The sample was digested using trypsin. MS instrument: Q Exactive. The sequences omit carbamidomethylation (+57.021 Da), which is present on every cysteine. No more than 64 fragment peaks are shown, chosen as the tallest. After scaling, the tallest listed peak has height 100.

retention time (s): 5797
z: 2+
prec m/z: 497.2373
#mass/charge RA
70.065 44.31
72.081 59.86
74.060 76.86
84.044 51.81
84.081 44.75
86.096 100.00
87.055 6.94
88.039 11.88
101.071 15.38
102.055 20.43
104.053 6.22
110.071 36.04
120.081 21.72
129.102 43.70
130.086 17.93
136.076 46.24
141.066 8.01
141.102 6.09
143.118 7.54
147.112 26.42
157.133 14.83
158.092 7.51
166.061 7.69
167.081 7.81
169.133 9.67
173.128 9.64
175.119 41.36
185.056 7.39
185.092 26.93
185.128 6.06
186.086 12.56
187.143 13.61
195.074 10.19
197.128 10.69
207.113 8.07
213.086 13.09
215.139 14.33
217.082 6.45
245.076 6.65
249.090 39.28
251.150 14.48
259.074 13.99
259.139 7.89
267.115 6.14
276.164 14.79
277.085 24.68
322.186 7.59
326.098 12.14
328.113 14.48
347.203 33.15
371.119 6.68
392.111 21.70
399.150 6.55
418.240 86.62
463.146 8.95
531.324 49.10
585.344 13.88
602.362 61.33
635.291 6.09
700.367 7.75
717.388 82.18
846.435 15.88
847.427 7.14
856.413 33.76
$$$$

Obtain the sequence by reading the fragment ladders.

Precursor neutral mass is 992.460 Da (m/z 497.2373, charge state 2+).

The y-ion series, read from the C-terminus, with a start of 19.018 (water plus a proton):
y1 175.119: +156.101 = R
y2 276.164: +101.045 = T
y3 347.203: +71.039 = A
y4 418.240: +71.037 = A
y5 531.324: +113.084 = L/I
y6 602.362: +71.038 = A
y7 717.388: +115.026 = D
y8 846.435: +129.047 = E
Taking the last y ion from MH+ leaves 147.03 = M(+15.99)

Series: b; read from: N-terminus; start: a proton (1.007):
b2 277.085: +276.078 = a mass that would fit E + M(+15.99)
b3 392.111: +115.026 = D
b4 463.146: +71.035 = A

The peptide assignment is M[+15.9949]EDALAATR, for which the calculated mass is 992.460 Da. Note that the steps do not separate L from I.

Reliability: 0.99
Explained peaks: 74.06: Imm-T | 84.04: Imm-E-18 | 86.10: Imm-L/I | 88.04: Imm-D | 102.06: Imm-E | 104.05: Imm-M | 157.13: internal-AL-28 | 158.09: y1-17 | 175.12: y1 | 185.13: internal-AL | 213.09: b2-64 | 217.08: internal-ED-28 | 245.08: internal-ED | 249.09: a2 | 259.07: b2-18 | 259.14: y2-17 | 276.16: y2 | 277.09: b2 | 328.11: b3-64 | 347.20: y3 | 392.11: b3 | 399.15: b4-64 | 418.24: y4 | 463.15: b4 | 531.32: y5 | 602.36: y6 | 700.37: y7-17 | 717.39: y7 | 846.44: y8